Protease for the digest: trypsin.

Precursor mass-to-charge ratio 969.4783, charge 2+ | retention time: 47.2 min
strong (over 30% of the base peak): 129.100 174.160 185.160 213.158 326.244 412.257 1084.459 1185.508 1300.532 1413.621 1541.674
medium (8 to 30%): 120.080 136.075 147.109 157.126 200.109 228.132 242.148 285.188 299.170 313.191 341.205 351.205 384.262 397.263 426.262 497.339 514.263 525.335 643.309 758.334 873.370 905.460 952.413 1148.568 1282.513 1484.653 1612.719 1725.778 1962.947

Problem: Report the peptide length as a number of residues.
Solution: It has 18 residues.

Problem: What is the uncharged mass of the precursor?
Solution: 1936.942 Da, obtained as 2 × (m/z − 1.00728).

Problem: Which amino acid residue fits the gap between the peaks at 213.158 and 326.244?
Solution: Delta = 113.086; match: leucine or isoleucine (L/I) (residue mass 113.084).

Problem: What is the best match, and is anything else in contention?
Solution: VIIAGALDTNPDDEYGFK
Probability correct: 0.99

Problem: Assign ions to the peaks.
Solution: 213.158 [b_2+]; 1300.532 [y_11+]; 1185.508 [y_10+]; 1541.674 [y_14+]; 1413.621 [y_12+]; 1084.459 [y_9+]; 326.244 [b_3+]; 1612.719 [y_15+]; 643.309 [y_5+]; 514.263 [y_4+]; 758.334 [y_6+]; 525.335 [b_6+]; 242.148 [internal-IAG]; 1484.653 [y_13+]; 351.205 [y_3+]; 952.413 [y_8-H2O+]; 120.080 [imm. F]; 1282.513 [y_11-H2O+]; 1725.778 [y_16+]; 873.370 [y_7+]; 136.075 [imm. Y]

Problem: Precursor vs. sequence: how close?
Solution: The calculated value is m/z 969.4782, and the resulting error is +0.1 ppm.

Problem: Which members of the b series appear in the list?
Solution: b2, b3 and b6.

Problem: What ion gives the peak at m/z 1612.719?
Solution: m/z 1612.719: y_15+, the last 15 residues (AGALDTNPDDEYGFK), charge 1+.

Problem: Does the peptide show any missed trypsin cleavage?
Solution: Zero missed sites.